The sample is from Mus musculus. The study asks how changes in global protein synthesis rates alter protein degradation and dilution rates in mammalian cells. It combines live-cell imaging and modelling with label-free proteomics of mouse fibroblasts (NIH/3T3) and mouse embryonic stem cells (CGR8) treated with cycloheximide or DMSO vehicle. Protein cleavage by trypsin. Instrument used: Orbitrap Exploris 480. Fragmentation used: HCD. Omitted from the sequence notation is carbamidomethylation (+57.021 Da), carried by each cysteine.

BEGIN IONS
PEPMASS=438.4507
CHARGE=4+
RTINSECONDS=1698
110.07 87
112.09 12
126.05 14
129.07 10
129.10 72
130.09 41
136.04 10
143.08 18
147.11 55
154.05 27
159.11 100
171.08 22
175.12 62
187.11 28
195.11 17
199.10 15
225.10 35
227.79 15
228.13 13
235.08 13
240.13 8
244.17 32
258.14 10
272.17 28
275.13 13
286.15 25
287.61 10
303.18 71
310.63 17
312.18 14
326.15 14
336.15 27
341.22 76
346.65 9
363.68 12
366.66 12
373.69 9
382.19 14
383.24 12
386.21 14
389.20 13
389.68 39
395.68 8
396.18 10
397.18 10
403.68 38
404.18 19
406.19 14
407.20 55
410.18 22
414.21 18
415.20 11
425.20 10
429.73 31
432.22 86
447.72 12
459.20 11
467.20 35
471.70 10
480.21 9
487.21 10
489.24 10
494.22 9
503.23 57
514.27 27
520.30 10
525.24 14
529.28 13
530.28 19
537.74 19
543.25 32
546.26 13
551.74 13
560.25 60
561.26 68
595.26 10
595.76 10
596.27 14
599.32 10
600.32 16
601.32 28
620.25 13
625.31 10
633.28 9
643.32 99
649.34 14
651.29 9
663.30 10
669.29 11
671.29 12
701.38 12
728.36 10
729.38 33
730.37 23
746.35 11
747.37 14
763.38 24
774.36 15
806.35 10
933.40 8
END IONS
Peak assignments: 175.12 [y(1)+ +R] | 303.18 [y(2)+ +Q] | 432.22 [y(3)+ +E] | 561.26 [y(4)+ +E] | 746.35 [y(6)+ +NA] | 187.11 [b(2)+ +SV] | 669.29 [b(7)+] | 806.35 [b(8)+ +H] | 403.68 [b(8)++] | 503.23 [b(10)++ +AQ] | 560.25 [b(11)++ +N] | 595.76 [b(12)++ +A] | 286.15 [y(2)-NH3+] | 414.21 [y(3)-H2O+] | 543.25 [y(4)-H2O+] | 633.28 [y(11)-H2O++] | 651.29 [b(7)-H2O+] | 326.15 [b(7)-H2O++] | 494.22 [b(10)-H2O++] | 551.74 [b(11)-NH3++] | 159.11 [a(2)+] | 410.18 [int(SNHA)] | 110.07 [imm(H)] | 112.09 [imm(R-NH3)] | 596.27 [b(12)++ iso1]
Candidates, best first:
#1 SVSHGSNHAQNAEEQR 99%
Mods: none
Calculated mass: 1749.7779 Da
Bonds covered: 9 of 15
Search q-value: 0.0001
Protein match: Protein PRRC2C (Prrc2c, Q3TLH4)
Taxon: Mus musculus
Residues whose order the peaks leave open: S1-V2, S3-N7, A9-Q10